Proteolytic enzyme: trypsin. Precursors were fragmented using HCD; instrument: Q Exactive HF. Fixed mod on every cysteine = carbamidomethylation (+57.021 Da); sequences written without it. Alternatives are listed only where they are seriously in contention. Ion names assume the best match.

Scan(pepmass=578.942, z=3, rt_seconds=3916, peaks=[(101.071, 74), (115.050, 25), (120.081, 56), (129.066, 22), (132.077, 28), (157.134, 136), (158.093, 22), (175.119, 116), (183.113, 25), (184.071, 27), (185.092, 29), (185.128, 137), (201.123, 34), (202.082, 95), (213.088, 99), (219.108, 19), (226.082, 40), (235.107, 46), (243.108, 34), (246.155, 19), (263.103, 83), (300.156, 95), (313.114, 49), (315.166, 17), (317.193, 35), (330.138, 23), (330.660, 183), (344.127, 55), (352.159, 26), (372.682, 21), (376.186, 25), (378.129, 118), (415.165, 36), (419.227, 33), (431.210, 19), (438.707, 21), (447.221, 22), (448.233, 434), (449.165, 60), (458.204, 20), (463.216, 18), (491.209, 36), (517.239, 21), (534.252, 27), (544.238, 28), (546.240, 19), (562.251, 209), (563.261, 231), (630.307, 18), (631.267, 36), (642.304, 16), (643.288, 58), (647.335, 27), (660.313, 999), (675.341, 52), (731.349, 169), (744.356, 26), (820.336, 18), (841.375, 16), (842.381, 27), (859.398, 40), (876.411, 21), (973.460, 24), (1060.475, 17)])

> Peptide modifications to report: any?
No.

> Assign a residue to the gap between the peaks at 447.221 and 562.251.
Subtraction gives 115.030, which matches the residue mass of aspartate (D) (115.027).

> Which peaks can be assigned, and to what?
175.119 y1 +R; 246.155 y2 +A; 317.193 y3 +A; 448.233 y4 +M; 563.261 y5 +D; 660.313 y6 +P; 330.660 y6²⁺; 731.349 y7 +A; 859.398 y8 +Q; 973.460 y9 +N; 1060.475 y10 +S; 185.128 b2 +IA; 300.156 b3 +D; 447.221 b4 +F; 562.251 b5 +D; 675.341 b6 +L; 876.411 b8 +SN; 158.093 y1-NH3; 431.210 y4-NH3; 546.240 y5-NH3; 642.304 y6-H2O; 643.288 y6-NH3; 842.381 y8-NH3; 544.238 b5-H2O; 744.356 b7-H2O; 157.134 a2; 419.227 a4; 534.252 a5; 647.335 a6; 183.113 int(LS-H2O); 184.071 int(SN-H2O); 185.092 int(PD-CO); 201.123 int(LS); 202.082 int(SN); 213.088 int(PD); 235.107 int(DF-CO); 243.108 int(NQ); 263.103 int(DF); 315.166 int(LSN); 330.138 int(SNQ); 344.127 int(PDM); 376.186 int(FDL); 378.129 int(DFD); 415.165 int(APDM); 449.165 int(ADFD); 463.216 int(FDLS); 101.071 immonium Q; 120.081 immonium F

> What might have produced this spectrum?
IADFDLSNQAPDMAAR
ID confidence: near certain

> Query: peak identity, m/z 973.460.
The ion at m/z 973.460 is y9, corresponding to the last 9 residues (NQAPDMAAR), charge 1+.

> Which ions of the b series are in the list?
b2, b3, b4, b5, b6 and b8.